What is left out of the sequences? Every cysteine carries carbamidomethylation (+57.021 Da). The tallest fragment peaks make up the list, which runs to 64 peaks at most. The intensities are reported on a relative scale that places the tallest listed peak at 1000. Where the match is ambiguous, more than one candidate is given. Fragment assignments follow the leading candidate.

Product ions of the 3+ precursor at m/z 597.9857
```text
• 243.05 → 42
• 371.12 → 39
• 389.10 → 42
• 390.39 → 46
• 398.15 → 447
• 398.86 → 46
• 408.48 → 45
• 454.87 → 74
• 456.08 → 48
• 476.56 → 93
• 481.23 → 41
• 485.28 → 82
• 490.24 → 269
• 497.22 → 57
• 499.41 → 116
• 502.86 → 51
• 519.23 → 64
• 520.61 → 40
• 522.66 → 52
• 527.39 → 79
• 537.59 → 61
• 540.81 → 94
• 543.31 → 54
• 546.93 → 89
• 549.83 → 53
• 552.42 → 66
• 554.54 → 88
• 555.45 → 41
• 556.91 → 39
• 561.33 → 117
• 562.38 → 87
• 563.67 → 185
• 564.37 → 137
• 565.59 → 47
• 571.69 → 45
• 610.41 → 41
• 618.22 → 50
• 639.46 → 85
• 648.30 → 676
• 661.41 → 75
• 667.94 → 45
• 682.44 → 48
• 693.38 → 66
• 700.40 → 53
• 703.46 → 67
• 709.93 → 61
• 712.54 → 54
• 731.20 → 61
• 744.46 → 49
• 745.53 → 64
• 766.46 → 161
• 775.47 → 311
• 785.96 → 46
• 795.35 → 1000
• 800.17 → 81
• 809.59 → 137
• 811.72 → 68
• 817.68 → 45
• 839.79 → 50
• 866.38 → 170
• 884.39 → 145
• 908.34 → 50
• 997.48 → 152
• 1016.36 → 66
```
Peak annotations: 243.05 [b2], 398.15 [y7^2+], 454.87 [y8^2+], 490.24 [b9-H2O^2+], 499.41 [b9^2+], 546.93 [y10^2+], 563.67 [b10-H2O^2+], 648.30 [y6], 700.40 [b6], 703.46 [b13^2+], 766.46 [y14-H2O^2+], 775.47 [y14^2+], 795.35 [y7], 809.59 [b15^2+], 866.38 [b8-H2O], 884.39 [b8], 908.34 [y8], 997.48 [b9]
Shortlist: {"LEIKTDPSIM(ox)GGM(ox)IVR": "very high"}
Modifications: oxidation on M10 and oxidation on M13
Precursor mass error: +4.6 ppm
Intensity explained: 60%
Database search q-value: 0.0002
Source protein: ATP synthase peripheral stalk subunit OSCP, mitochondrial (Atp5po, Q9DB20)
Residues: 173-188
Neutral mass: 1790.935 Da
Order not fixed by the main ion series: L1-E2, I3-D6, P7-S8, G11-M13, I14-V15

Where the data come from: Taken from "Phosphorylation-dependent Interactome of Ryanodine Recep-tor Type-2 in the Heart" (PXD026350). The sample was taken from Mus musculus. Proteins were cut into peptides with trypsin. These are CID spectra acquired on LTQ Orbitrap Discovery. Fragments were measured at unit resolution, so match them within 0.5 m/z.